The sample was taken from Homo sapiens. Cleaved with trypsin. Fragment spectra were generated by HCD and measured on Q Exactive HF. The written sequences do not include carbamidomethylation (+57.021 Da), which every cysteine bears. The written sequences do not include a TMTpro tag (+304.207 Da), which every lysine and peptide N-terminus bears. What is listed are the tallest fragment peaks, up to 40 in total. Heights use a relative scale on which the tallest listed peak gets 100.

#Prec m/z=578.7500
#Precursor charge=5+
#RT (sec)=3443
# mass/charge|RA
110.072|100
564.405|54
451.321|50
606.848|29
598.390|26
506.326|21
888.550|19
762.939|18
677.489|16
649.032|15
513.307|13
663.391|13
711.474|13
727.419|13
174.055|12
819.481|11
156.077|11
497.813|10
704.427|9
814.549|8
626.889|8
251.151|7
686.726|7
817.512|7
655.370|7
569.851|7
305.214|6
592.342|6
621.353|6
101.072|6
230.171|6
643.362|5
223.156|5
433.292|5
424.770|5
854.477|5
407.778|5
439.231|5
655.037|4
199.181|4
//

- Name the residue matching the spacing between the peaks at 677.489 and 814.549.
  That is a gap of 137.060, so it matches histidine (H) (residue mass 137.059).

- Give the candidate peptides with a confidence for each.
    KQEW[Dioxidation]IQAIHSTIHLLK [90%]

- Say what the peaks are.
  451.32 is y1, 564.41 is y2, 677.49 is y3, 814.55 is y4, 407.78 is y4 2+, 626.89 is y8 2+, 433.29 is b2 2+, 497.81 is b3 2+, 606.85 is b4 2+, 663.39 is b5 2+, 727.42 is b6 2+, 762.94 is b7 2+, 819.48 is b8 2+, 592.34 is b9 3+, 621.35 is b10 3+, 655.04 is b11 3+, 506.33 is y6-NH3 2+, 223.16 is internal IH-CO, 251.15 is internal IH, 439.23 is internal IHST, 101.07 is imm(Q), 110.07 is imm(H), 305.21 is intact tag, 655.37 is b11 3+ iso1